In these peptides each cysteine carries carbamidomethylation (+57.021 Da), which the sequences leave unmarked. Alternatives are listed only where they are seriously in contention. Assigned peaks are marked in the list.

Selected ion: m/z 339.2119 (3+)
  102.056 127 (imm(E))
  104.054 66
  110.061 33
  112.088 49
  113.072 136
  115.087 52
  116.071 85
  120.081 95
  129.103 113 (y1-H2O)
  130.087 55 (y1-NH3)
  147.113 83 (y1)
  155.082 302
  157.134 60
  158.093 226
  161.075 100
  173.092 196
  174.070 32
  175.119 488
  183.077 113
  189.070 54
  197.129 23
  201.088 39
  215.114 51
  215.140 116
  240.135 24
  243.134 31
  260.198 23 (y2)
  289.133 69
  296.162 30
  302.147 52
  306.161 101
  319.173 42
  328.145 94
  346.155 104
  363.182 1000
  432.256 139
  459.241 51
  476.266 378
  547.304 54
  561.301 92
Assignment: LKEIAGSGIK [60%]

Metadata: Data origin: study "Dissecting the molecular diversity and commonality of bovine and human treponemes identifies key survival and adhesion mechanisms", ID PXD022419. Sample conditions: material: cell pellet. The enzyme used for digestion was trypsin. Instrument used: Q Exactive.